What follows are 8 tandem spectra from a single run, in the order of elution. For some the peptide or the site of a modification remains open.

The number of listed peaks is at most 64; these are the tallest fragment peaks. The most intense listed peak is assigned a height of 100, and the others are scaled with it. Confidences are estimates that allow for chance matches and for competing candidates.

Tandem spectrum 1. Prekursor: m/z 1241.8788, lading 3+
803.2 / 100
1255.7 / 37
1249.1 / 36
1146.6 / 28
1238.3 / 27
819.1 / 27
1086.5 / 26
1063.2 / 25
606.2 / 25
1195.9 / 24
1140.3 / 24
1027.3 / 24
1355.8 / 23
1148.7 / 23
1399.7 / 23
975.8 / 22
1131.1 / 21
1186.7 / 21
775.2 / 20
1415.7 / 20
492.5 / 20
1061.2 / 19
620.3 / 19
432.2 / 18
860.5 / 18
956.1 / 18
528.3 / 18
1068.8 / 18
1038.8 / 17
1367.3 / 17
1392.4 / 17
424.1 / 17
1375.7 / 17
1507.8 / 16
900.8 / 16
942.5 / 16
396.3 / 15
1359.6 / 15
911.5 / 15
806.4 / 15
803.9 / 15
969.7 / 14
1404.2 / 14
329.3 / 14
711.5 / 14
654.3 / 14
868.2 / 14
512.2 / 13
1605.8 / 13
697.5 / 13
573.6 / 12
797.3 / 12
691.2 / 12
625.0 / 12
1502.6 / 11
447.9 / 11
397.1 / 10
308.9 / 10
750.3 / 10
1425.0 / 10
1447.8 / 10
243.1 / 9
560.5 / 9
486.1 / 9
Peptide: SAAGHSLSISTDETDDWETDPDFVNDIDEKEQR picked at isotope +1
Estimated confidence: fairly confident, 90%
Source protein: Cortactin S homeolog (cttn.S, B7ZQN6)
Position in protein: 4-36
Observed mass: 3722.615 Da (M+1 peak)
What each peak is:
803.2 / 100 y13++
1255.7 / 37 unknown
1249.1 / 36 unknown
1146.6 / 28 y9
1238.3 / 27 unknown
819.1 / 27 unknown
1086.5 / 26 unknown
1063.2 / 25 unknown
606.2 / 25 b7-H2O
1195.9 / 24 unknown
1140.3 / 24 unknown
1027.3 / 24 unknown
1355.8 / 23 unknown
1148.7 / 23 unknown
1399.7 / 23 unknown
975.8 / 22 y16++
1131.1 / 21 unknown
1186.7 / 21 unknown
775.2 / 20 unknown
1415.7 / 20 unknown
492.5 / 20 unknown
1061.2 / 19 unknown
620.3 / 19 unknown
432.2 / 18 y3
860.5 / 18 unknown
956.1 / 18 unknown
528.3 / 18 unknown
1068.8 / 18 y17++
1038.8 / 17 unknown
1367.3 / 17 unknown
1392.4 / 17 unknown
424.1 / 17 b5
1375.7 / 17 y11-NH3
1507.8 / 16 y12
900.8 / 16 unknown
942.5 / 16 unknown
396.3 / 15 unknown
1359.6 / 15 unknown
911.5 / 15 b10
806.4 / 15 b9-H2O
803.9 / 15 unknown
969.7 / 14 unknown
1404.2 / 14 unknown
329.3 / 14 unknown
711.5 / 14 b8
654.3 / 14 unknown
868.2 / 14 unknown
512.2 / 13 unknown
1605.8 / 13 unknown
697.5 / 13 unknown
573.6 / 12 unknown
797.3 / 12 unknown
691.2 / 12 unknown
625.0 / 12 unknown
1502.6 / 11 unknown
447.9 / 11 unknown
397.1 / 10 unknown
308.9 / 10 unknown
750.3 / 10 unknown
1425.0 / 10 unknown
1447.8 / 10 unknown
243.1 / 9 unknown
560.5 / 9 y4
486.1 / 9 unknown

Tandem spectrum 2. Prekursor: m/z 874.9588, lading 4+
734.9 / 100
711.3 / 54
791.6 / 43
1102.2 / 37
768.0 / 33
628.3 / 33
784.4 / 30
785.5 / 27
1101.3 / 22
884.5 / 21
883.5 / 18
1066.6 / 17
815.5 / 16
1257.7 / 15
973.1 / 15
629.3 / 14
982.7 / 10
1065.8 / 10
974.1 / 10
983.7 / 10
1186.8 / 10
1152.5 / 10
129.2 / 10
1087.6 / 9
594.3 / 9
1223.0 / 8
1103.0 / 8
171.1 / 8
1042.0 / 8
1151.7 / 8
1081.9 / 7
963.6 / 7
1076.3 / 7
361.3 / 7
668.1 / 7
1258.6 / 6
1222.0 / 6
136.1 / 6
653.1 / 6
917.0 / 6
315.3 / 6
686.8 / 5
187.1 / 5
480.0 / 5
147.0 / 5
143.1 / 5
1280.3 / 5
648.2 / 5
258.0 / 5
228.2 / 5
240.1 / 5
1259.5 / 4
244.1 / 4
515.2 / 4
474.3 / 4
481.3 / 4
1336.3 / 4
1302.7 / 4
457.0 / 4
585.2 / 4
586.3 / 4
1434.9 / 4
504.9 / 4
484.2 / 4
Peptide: none found
Observed mass: 3495.806 Da

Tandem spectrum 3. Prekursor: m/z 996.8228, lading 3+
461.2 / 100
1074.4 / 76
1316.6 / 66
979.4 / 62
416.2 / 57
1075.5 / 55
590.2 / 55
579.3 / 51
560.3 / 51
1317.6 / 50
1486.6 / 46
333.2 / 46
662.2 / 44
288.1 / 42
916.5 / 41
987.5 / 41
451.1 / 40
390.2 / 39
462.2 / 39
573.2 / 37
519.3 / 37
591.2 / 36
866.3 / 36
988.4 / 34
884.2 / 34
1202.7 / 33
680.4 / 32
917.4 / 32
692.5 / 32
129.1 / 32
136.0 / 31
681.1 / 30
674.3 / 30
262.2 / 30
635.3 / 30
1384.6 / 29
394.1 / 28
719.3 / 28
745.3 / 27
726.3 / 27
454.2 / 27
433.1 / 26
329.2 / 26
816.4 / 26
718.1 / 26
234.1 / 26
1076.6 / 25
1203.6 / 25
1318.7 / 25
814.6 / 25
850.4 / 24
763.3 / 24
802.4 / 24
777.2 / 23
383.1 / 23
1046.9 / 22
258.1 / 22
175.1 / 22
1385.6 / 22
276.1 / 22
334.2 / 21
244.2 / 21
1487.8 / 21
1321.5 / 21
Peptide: NFQEAQSQLNQAAAGLNQSANELVQASR picked at isotope +1
Estimated confidence: leaning, 70%
Alternative assignments: none of these, doubtful, 30%
Observed mass: 2987.447 Da (M+1 peak)
What each peak is:
461.2 / 100 y4
1074.4 / 76 y10
1316.6 / 66 y12
979.4 / 62 unknown
416.2 / 57 unknown
1075.5 / 55 y10 13C
590.2 / 55 b5
579.3 / 51 unknown
560.3 / 51 y5
1317.6 / 50 y12 13C
1486.6 / 46 y14
333.2 / 46 y3
662.2 / 44 unknown
288.1 / 42 unknown
916.5 / 41 y8
987.5 / 41 y9
451.1 / 40 unknown
390.2 / 39 b3
462.2 / 39 y4 13C
573.2 / 37 b5-NH3
519.3 / 37 b4
591.2 / 36 unknown
866.3 / 36 unknown
988.4 / 34 unknown
884.2 / 34 unknown
1202.7 / 33 y11
680.4 / 32 unknown
917.4 / 32 unknown
692.5 / 32 unknown
129.1 / 32 unknown
136.0 / 31 unknown
681.1 / 30 unknown
674.3 / 30 unknown
262.2 / 30 y2
635.3 / 30 unknown
1384.6 / 29 unknown
394.1 / 28 unknown
719.3 / 28 unknown
745.3 / 27 unknown
726.3 / 27 unknown
454.2 / 27 unknown
433.1 / 26 unknown
329.2 / 26 unknown
816.4 / 26 unknown
718.1 / 26 b6
234.1 / 26 a2
1076.6 / 25 unknown
1203.6 / 25 y11 13C
1318.7 / 25 unknown
814.6 / 25 unknown
850.4 / 24 y17++
763.3 / 24 unknown
802.4 / 24 y7
777.2 / 23 a7
383.1 / 23 unknown
1046.9 / 22 unknown
258.1 / 22 unknown
175.1 / 22 y1
1385.6 / 22 unknown
276.1 / 22 unknown
334.2 / 21 unknown
244.2 / 21 y2-H2O or b2-H2O
1487.8 / 21 y14 13C
1321.5 / 21 unknown

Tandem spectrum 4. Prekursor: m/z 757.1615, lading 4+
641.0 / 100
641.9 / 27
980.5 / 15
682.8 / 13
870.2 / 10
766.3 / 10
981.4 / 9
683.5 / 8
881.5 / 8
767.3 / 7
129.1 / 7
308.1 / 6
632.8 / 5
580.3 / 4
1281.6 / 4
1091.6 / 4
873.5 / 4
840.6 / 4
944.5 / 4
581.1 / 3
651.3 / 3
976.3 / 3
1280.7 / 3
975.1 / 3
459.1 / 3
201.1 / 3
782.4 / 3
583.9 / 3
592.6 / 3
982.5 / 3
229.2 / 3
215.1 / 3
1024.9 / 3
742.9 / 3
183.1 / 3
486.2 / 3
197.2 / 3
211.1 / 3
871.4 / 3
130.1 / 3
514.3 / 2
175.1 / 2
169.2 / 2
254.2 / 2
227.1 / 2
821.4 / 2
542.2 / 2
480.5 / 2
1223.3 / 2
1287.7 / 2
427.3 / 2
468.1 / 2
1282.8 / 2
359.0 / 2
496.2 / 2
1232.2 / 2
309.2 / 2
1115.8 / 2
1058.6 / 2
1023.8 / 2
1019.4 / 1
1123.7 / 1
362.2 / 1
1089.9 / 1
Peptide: AKPSSVDPVVPPIPMN(+0.98)DPPPGFRDILLR
Estimated confidence: tentative, 50%
Alternative assignments: AKPSSVDPVVPPIPMNDPPPGFR(+0.98)DILLR, doubtful, 30%; none of these, doubtful, 20%
Observed mass: 3024.617 Da
What each peak is for the leading candidate:
641.0 / 100 y11++
641.9 / 27 unknown
980.5 / 15 b10
682.8 / 13 y18+++
870.2 / 10 y15++
766.3 / 10 unknown
981.4 / 9 b10 13C
683.5 / 8 unknown
881.5 / 8 b9
767.3 / 7 unknown
129.1 / 7 unknown
308.1 / 6 unknown
632.8 / 5 unknown
580.3 / 4 unknown
1281.6 / 4 unknown
1091.6 / 4 unknown
873.5 / 4 b17++
840.6 / 4 unknown
944.5 / 4 unknown
581.1 / 3 unknown
651.3 / 3 unknown
976.3 / 3 unknown
1280.7 / 3 y11
975.1 / 3 y17++
459.1 / 3 unknown
201.1 / 3 y3++
782.4 / 3 b8
583.9 / 3 unknown
592.6 / 3 unknown
982.5 / 3 unknown
229.2 / 3 unknown
215.1 / 3 unknown
1024.9 / 3 unknown
742.9 / 3 unknown
183.1 / 3 b2-NH3
486.2 / 3 unknown
197.2 / 3 unknown
211.1 / 3 unknown
871.4 / 3 unknown
130.1 / 3 unknown
514.3 / 2 y4
175.1 / 2 y1
169.2 / 2 unknown
254.2 / 2 unknown
227.1 / 2 unknown
821.4 / 2 y14++
542.2 / 2 unknown
480.5 / 2 unknown
1223.3 / 2 unknown
1287.7 / 2 b13
427.3 / 2 unknown
468.1 / 2 unknown
1282.8 / 2 unknown
359.0 / 2 unknown
496.2 / 2 unknown
1232.2 / 2 unknown
309.2 / 2 unknown
1115.8 / 2 unknown
1058.6 / 2 unknown
1023.8 / 2 unknown
1019.4 / 1 unknown
1123.7 / 1 unknown
362.2 / 1 unknown
1089.9 / 1 unknown

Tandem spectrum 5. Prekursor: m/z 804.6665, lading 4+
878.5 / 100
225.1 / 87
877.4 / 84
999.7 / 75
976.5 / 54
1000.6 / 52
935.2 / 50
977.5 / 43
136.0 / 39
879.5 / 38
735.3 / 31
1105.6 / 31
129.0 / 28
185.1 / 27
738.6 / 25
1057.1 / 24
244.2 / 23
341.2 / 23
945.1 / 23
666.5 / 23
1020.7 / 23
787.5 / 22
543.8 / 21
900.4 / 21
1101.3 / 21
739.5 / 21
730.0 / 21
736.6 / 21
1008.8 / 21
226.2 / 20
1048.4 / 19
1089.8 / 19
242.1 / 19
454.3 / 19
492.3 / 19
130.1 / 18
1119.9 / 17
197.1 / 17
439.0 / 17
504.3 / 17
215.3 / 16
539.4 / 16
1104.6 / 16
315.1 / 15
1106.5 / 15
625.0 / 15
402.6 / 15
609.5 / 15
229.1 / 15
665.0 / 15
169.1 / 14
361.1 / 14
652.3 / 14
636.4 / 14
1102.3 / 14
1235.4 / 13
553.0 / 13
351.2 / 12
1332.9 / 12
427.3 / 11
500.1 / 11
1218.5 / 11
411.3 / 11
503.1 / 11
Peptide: SHPSILKIPNELFYDNELQVAANEMITK picked at isotope +1
Estimated confidence: leaning, 80%
Alternative assignments: none of these, doubtful, 20%
Observed mass: 3214.637 Da (M+1 peak)
What each peak is:
878.5 / 100 unknown
225.1 / 87 b2
877.4 / 84 y8
999.7 / 75 b17++
976.5 / 54 y9
1000.6 / 52 unknown
935.2 / 50 b16++
977.5 / 43 y9 13C
136.0 / 39 immonium Y
879.5 / 38 unknown
735.3 / 31 y6
1105.6 / 31 unknown
129.0 / 28 y1-H2O
185.1 / 27 unknown
738.6 / 25 unknown
1057.1 / 24 unknown
244.2 / 23 unknown
341.2 / 23 unknown
945.1 / 23 unknown
666.5 / 23 unknown
1020.7 / 23 unknown
787.5 / 22 unknown
543.8 / 21 unknown
900.4 / 21 unknown
1101.3 / 21 unknown
739.5 / 21 unknown
730.0 / 21 unknown
736.6 / 21 unknown
1008.8 / 21 unknown
226.2 / 20 unknown
1048.4 / 19 unknown
1089.8 / 19 unknown
242.1 / 19 unknown
454.3 / 19 unknown
492.3 / 19 y4
130.1 / 18 unknown
1119.9 / 17 unknown
197.1 / 17 a2
439.0 / 17 unknown
504.3 / 17 unknown
215.3 / 16 unknown
539.4 / 16 unknown
1104.6 / 16 y10
315.1 / 15 unknown
1106.5 / 15 unknown
625.0 / 15 unknown
402.6 / 15 unknown
609.5 / 15 unknown
229.1 / 15 unknown
665.0 / 15 unknown
169.1 / 14 unknown
361.1 / 14 y3
652.3 / 14 unknown
636.4 / 14 unknown
1102.3 / 14 unknown
1235.4 / 13 unknown
553.0 / 13 y10++
351.2 / 12 unknown
1332.9 / 12 unknown
427.3 / 11 unknown
500.1 / 11 unknown
1218.5 / 11 unknown
411.3 / 11 unknown
503.1 / 11 unknown

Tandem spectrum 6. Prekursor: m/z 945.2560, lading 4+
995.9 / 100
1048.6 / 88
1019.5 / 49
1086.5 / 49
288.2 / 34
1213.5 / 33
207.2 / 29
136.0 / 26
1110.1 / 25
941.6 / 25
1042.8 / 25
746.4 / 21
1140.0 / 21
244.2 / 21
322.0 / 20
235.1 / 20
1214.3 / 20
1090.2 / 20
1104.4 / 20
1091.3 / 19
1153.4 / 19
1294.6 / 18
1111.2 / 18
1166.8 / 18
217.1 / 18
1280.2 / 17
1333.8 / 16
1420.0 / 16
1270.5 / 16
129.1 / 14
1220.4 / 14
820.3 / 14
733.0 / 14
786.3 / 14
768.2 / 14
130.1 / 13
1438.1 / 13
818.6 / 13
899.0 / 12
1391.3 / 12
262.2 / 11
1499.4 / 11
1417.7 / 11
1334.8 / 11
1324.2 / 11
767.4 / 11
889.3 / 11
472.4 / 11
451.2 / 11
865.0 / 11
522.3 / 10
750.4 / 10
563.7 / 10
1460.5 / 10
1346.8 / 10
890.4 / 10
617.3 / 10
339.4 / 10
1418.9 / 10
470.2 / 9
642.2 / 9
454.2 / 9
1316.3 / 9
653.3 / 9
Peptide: AYSEALSAFGNGALFVEKFIEKPRHIEVQILGDK picked at isotope +1
Estimated confidence: leaning, 75%
Alternative assignments: AYSEALSAFGN(+0.98)GALFVEKFIEKPRHIEVQILGDK, doubtful, 15%; AYSEALSAFGNGALFVEKFIEKPRHIEVQ(+0.98)ILGDK, doubtful, 5%
Observed mass: 3776.995 Da (M+1 peak)
What each peak is for the leading candidate:
995.9 / 100 y26+++
1048.6 / 88 y28+++
1019.5 / 49 y27+++
1086.5 / 49 unknown
288.2 / 34 unknown
1213.5 / 33 y20++
207.2 / 29 unknown
136.0 / 26 immonium Y
1110.1 / 25 unknown
941.6 / 25 unknown
1042.8 / 25 unknown
746.4 / 21 unknown
1140.0 / 21 y19++
244.2 / 21 unknown
322.0 / 20 b3
235.1 / 20 b2
1214.3 / 20 unknown
1090.2 / 20 y18++
1104.4 / 20 unknown
1091.3 / 19 unknown
1153.4 / 19 unknown
1294.6 / 18 unknown
1111.2 / 18 unknown
1166.8 / 18 unknown
217.1 / 18 unknown
1280.2 / 17 unknown
1333.8 / 16 y23++
1420.0 / 16 unknown
1270.5 / 16 unknown
129.1 / 14 unknown
1220.4 / 14 unknown
820.3 / 14 unknown
733.0 / 14 unknown
786.3 / 14 unknown
768.2 / 14 unknown
130.1 / 13 unknown
1438.1 / 13 unknown
818.6 / 13 unknown
899.0 / 12 unknown
1391.3 / 12 y24++
262.2 / 11 y2
1499.4 / 11 b15
1417.7 / 11 unknown
1334.8 / 11 unknown
1324.2 / 11 unknown
767.4 / 11 unknown
889.3 / 11 unknown
472.4 / 11 unknown
451.2 / 11 b4 or y8++
865.0 / 11 unknown
522.3 / 10 b5
750.4 / 10 unknown
563.7 / 10 unknown
1460.5 / 10 unknown
1346.8 / 10 unknown
890.4 / 10 unknown
617.3 / 10 unknown
339.4 / 10 unknown
1418.9 / 10 unknown
470.2 / 9 unknown
642.2 / 9 unknown
454.2 / 9 unknown
1316.3 / 9 unknown
653.3 / 9 unknown

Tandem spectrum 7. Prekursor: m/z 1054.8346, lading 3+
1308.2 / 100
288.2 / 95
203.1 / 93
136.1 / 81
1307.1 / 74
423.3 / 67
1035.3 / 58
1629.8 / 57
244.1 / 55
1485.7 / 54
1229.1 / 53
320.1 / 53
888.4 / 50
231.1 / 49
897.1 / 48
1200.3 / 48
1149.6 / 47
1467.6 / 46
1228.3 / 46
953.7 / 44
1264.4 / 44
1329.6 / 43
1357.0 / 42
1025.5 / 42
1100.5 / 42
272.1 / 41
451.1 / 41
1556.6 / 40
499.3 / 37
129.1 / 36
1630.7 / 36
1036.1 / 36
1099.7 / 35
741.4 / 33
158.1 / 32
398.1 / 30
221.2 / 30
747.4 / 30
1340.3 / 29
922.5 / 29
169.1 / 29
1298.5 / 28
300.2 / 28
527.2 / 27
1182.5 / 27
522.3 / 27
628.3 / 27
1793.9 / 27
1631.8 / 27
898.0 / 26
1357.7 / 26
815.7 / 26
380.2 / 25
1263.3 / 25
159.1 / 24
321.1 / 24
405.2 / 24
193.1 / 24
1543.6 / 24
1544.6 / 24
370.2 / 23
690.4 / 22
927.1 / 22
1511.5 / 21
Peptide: MVGYVSAGTVEYLYSEDGS(-18.01)FHFLELNPR
Estimated confidence: tentative, 50%
Alternative assignments: MVGYVSAGTVEYLYSED(-18.01)GSFHFLELNPR, doubtful, 15%; MVGYVSAGTVEYLYS(-18.01)EDGSFHFLELNPR, doubtful, 10%; MVGYVSAGTVEYLYSE(-18.01)DGSFHFLELNPR, doubtful, 5%; none of these, doubtful, 20%
Source protein: acetyl-CoA carboxylase (LOC108715603, A0A1L8HZX3)
Position in protein: 517-544
Observed mass: 3161.482 Da
What each peak is for the leading candidate:
1308.2 / 100 unknown
288.2 / 95 b3
203.1 / 93 a2
136.1 / 81 immonium Y
1307.1 / 74 y23++
423.3 / 67 unknown
1035.3 / 58 y17++
1629.8 / 57 y14
244.1 / 55 unknown
1485.7 / 54 b27-H2O++
1229.1 / 53 unknown
320.1 / 53 unknown
888.4 / 50 y7
231.1 / 49 b2
897.1 / 48 y15++
1200.3 / 48 unknown
1149.6 / 47 unknown
1467.6 / 46 unknown
1228.3 / 46 y21++
953.7 / 44 y16++
1264.4 / 44 unknown
1329.6 / 43 unknown
1357.0 / 42 y24++
1025.5 / 42 y8
1100.5 / 42 unknown
272.1 / 41 y2
451.1 / 41 b4
1556.6 / 40 unknown
499.3 / 37 y4
129.1 / 36 unknown
1630.7 / 36 y14 13C
1036.1 / 36 unknown
1099.7 / 35 y18++
741.4 / 33 y6
158.1 / 32 y1-NH3
398.1 / 30 unknown
221.2 / 30 unknown
747.4 / 30 b8-H2O
1340.3 / 29 unknown
922.5 / 29 unknown
169.1 / 29 unknown
1298.5 / 28 unknown
300.2 / 28 unknown
527.2 / 27 unknown
1182.5 / 27 unknown
522.3 / 27 a5
628.3 / 27 y5
1793.9 / 27 unknown
1631.8 / 27 unknown
898.0 / 26 unknown
1357.7 / 26 unknown
815.7 / 26 y14++
380.2 / 25 unknown
1263.3 / 25 unknown
159.1 / 24 unknown
321.1 / 24 unknown
405.2 / 24 unknown
193.1 / 24 unknown
1543.6 / 24 unknown
1544.6 / 24 unknown
370.2 / 23 unknown
690.4 / 22 b7-H2O or y17+++
927.1 / 22 unknown
1511.5 / 21 unknown

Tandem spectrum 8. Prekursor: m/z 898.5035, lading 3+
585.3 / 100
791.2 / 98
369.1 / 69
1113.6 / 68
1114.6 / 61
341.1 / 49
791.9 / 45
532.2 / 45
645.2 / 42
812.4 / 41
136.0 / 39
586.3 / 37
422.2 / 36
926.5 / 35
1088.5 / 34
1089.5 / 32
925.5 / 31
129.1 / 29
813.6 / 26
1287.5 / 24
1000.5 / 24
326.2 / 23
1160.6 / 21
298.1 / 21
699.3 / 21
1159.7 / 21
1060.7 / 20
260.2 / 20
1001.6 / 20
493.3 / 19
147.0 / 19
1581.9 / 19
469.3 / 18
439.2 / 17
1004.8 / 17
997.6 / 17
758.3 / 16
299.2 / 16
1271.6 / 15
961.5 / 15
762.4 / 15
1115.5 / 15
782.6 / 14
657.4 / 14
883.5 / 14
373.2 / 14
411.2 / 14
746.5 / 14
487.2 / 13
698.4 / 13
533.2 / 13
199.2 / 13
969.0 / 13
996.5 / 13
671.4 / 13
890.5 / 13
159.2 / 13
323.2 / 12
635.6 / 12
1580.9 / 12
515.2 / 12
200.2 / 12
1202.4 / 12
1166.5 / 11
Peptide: AD(-18.01)EAYLIGKGLPPVQAYLNIPDIIK
Estimated confidence: tentative, 60%
Alternative assignments: ADE(-18.01)AYLIGKGLPPVQAYLNIPDIIK, doubtful, 30%; none of these, doubtful, 10%
Source protein: Pyruvate carboxylase (LOC108715122, A0A1L8GCZ4)
Position in protein: 80-104
Observed mass: 2692.489 Da
What each peak is for the leading candidate:
585.3 / 100 y5
791.2 / 98 y14++
369.1 / 69 b4
1113.6 / 68 b11
1114.6 / 61 unknown
341.1 / 49 a4
791.9 / 45 unknown
532.2 / 45 b5
645.2 / 42 b6
812.4 / 41 y7
136.0 / 39 immonium Y
586.3 / 37 y5 13C
422.2 / 36 unknown
926.5 / 35 unknown
1088.5 / 34 y9
1089.5 / 32 unknown
925.5 / 31 y8
129.1 / 29 y1-H2O
813.6 / 26 y7 13C
1287.5 / 24 unknown
1000.5 / 24 b10
326.2 / 23 unknown
1160.6 / 21 unknown
298.1 / 21 b3
699.3 / 21 unknown
1159.7 / 21 y10
1060.7 / 20 unknown
260.2 / 20 y2
1001.6 / 20 unknown
493.3 / 19 unknown
147.0 / 19 y1
1581.9 / 19 unknown
469.3 / 18 unknown
439.2 / 17 unknown
1004.8 / 17 unknown
997.6 / 17 unknown
758.3 / 16 b7
299.2 / 16 unknown
1271.6 / 15 unknown
961.5 / 15 unknown
762.4 / 15 unknown
1115.5 / 15 unknown
782.6 / 14 unknown
657.4 / 14 unknown
883.5 / 14 unknown
373.2 / 14 y3
411.2 / 14 unknown
746.5 / 14 unknown
487.2 / 13 unknown
698.4 / 13 y6
533.2 / 13 b5 13C
199.2 / 13 unknown
969.0 / 13 y18++
996.5 / 13 unknown
671.4 / 13 unknown
890.5 / 13 unknown
159.2 / 13 unknown
323.2 / 12 b6++
635.6 / 12 unknown
1580.9 / 12 y14
515.2 / 12 unknown
200.2 / 12 unknown
1202.4 / 12 unknown
1166.5 / 11 unknown

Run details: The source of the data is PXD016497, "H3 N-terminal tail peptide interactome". Species of origin: Xenopus laevis. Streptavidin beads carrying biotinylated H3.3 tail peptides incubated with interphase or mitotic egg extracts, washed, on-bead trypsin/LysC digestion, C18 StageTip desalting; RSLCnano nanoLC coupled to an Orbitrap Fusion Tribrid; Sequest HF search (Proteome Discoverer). Conditions of this sample: material: egg extract; extract: biotinylated H3.3 N-terminal tail peptide pull-down, streptavidin beads. For digestion, trypsin was used. Fragmented using HCD. The fragment scans are low resolution (about ±0.5 m/z).